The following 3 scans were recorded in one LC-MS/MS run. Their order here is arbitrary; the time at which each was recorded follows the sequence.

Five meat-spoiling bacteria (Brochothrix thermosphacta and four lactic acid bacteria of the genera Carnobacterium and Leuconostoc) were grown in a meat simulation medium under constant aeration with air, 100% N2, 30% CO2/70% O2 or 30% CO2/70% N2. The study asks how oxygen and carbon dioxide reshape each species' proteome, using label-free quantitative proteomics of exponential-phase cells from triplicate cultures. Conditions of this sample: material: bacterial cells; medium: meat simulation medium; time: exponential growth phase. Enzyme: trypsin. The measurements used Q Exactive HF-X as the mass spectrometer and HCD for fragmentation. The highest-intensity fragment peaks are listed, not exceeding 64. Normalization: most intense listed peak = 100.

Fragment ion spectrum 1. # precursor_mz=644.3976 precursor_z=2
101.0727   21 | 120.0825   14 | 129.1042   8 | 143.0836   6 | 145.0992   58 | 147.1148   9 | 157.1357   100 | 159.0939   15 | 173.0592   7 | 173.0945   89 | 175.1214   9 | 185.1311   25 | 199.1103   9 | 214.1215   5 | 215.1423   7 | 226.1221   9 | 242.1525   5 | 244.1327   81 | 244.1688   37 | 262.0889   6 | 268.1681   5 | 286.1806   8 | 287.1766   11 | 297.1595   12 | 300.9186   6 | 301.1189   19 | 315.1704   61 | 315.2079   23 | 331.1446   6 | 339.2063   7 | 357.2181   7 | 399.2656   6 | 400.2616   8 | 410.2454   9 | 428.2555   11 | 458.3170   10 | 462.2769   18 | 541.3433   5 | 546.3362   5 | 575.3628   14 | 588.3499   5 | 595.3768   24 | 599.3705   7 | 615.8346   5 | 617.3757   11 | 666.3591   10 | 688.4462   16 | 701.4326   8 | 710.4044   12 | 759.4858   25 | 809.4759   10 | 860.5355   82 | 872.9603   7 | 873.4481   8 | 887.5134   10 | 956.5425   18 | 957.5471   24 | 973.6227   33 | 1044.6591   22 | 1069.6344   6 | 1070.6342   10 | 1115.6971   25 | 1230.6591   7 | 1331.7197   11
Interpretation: TAAAITALLFAPK (99%)
Ions assigned:
120.0825 immonium F
129.1042 y1-H2O
143.0836 internal-AA
145.0992 a2
147.1148 y1
157.1357 internal-AI-CO
173.0945 b2
185.1311 internal-AI
214.1215 internal-AAA
215.1423 internal-IT
226.1221 b3-H2O
244.1327 b3
244.1688 y2
268.1681 internal-AIT-H2O
286.1806 internal-AIT
287.1766 a4
297.1595 b4-H2O
315.1704 b4
315.2079 y3
357.2181 internal-AAIT
399.2656 internal-ITAL
400.2616 a5
410.2454 b5-H2O
428.2555 b5
462.2769 y4
575.3628 y5
688.4462 y6
759.4858 y7
860.5355 y8
973.6227 y9
1044.6591 y10
1115.6971 y11
Elution time: 60.8 minutes

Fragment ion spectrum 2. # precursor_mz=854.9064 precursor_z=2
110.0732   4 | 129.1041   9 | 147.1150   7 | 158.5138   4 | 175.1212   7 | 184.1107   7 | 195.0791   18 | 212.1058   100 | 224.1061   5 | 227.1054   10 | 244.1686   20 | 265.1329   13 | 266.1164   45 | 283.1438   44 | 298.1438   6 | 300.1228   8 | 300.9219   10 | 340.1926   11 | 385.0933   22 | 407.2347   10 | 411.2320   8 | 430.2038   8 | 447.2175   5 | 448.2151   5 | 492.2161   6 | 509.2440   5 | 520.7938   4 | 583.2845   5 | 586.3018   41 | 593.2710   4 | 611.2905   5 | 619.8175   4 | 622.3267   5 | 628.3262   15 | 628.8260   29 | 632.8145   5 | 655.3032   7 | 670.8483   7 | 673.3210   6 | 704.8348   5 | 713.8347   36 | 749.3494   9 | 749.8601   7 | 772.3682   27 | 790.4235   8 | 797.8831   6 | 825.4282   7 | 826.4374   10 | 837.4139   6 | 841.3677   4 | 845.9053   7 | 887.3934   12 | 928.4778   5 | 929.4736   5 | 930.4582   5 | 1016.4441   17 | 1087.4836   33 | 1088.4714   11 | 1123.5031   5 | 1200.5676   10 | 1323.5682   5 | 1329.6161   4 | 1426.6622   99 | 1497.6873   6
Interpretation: NPAPEIAEN[+0.9840]GEPGQER (99%)
Ions assigned:
175.1212 y1
184.1107 a2
195.0791 b2-NH3
212.1058 b2
227.1054 internal-PE
265.1329 b3-H2O
266.1164 b3-NH3
283.1438 b3
298.1438 internal-APE
340.1926 internal-PEI
411.2320 internal-APEI
492.2161 b5-NH3
509.2440 b5
586.3018 y5
622.3267 b6
655.3032 internal-PEIAEN[+0.9840]
704.8348 y13-H2O++
713.8347 y13++
749.3494 y14++
772.3682 y7
797.8831 y15++
845.9053 precursor-H2O++
887.3934 y8
1016.4441 y9
1087.4836 y10
1123.5031 b11
1200.5676 y11
1329.6161 y12
1426.6622 y13
1497.6873 y14
Elution time: 34.4 minutes

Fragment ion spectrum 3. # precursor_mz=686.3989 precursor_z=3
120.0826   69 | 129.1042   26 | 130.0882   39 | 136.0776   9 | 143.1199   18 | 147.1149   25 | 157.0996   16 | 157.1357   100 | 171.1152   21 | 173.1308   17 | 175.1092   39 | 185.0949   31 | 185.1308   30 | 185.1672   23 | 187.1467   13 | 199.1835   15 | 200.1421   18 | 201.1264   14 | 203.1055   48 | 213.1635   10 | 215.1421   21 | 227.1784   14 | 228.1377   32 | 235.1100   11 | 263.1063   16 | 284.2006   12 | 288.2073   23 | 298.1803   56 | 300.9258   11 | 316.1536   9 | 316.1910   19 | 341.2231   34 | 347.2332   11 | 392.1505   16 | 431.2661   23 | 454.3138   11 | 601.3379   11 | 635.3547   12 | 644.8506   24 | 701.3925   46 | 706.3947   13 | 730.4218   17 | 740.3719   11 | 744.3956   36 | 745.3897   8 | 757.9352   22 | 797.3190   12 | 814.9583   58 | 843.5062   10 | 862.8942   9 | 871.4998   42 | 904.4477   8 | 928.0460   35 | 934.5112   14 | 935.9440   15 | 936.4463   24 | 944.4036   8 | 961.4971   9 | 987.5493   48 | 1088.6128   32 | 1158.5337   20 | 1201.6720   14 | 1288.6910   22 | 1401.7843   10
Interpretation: TTLLNILSTIDKPTN[+0.9840]GQVK (95%)
Ions assigned:
129.1042 y1-H2O
130.0882 y1-NH3
147.1149 y1
175.1092 a2
185.0949 b2-H2O
203.1055 b2
298.1803 b3-H2O
316.1910 b3
341.2231 internal-LLN
431.2661 y4
601.3379 y11++
644.8506 y12++
701.3925 y13++
744.3956 y7
757.9352 y14++
814.9583 y15++
871.4998 y16++
928.0460 y17++
1288.6910 y12
1401.7843 y13
Elution time: 60.5 minutes